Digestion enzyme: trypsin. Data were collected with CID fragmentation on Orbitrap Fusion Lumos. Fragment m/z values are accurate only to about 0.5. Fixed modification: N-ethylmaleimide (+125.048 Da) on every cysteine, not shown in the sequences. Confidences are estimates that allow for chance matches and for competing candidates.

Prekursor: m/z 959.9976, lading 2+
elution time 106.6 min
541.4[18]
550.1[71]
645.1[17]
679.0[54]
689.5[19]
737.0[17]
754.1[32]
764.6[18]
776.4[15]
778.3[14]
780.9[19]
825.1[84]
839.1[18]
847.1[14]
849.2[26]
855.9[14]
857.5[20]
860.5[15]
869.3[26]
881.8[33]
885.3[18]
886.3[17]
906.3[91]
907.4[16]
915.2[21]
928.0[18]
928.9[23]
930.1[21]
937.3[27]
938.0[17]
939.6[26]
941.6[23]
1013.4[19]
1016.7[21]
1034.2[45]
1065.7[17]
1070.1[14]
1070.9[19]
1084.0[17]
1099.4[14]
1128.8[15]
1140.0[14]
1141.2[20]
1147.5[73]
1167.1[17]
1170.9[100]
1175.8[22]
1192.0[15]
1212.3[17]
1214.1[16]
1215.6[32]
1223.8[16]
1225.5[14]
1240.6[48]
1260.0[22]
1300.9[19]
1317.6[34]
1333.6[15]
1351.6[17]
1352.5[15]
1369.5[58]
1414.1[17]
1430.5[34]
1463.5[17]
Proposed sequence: TSSNVLGIIQGAVEPDRY
Confidence: 0.99
Modifications: none | Formula: C83H135N23O29 | Calculated monoisotopic mass: 1917.9796 Da | Precursor error: +0.5 ppm | Intensity explained: 40% | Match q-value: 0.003 | From protein: Aminopeptidase NAALADL1 (Naaladl1, Q7M758) | Cleavage: one end was not made by the enzyme
Fragment ions:
541.4[18] none
550.1[71] y4
645.1[17] none
679.0[54] y5
689.5[19] none
737.0[17] none
754.1[32] b8-H2O
764.6[18] none
776.4[15] none
778.3[14] y6
780.9[19] none
825.1[84] none
839.1[18] none
847.1[14] none
849.2[26] y7
855.9[14] none
857.5[20] none
860.5[15] none
869.3[26] none
881.8[33] none
885.3[18] b9
886.3[17] none
906.3[91] y8
907.4[16] y8 M+1
915.2[21] none
928.0[18] none
928.9[23] none
930.1[21] none
937.3[27] none
938.0[17] none
939.6[26] none
941.6[23] none
1013.4[19] b10
1016.7[21] none
1034.2[45] y9
1065.7[17] none
1070.1[14] none
1070.9[19] none
1084.0[17] none
1099.4[14] none
1128.8[15] none
1140.0[14] none
1141.2[20] b12
1147.5[73] y10
1167.1[17] none
1170.9[100] none
1175.8[22] none
1192.0[15] none
1212.3[17] none
1214.1[16] none
1215.6[32] none
1223.8[16] none
1225.5[14] none
1240.6[48] b13
1260.0[22] none
1300.9[19] none
1317.6[34] y12
1333.6[15] none
1351.6[17] b14-H2O
1352.5[15] b14-H2O M+1
1369.5[58] b14
1414.1[17] none
1430.5[34] y13
1463.5[17] none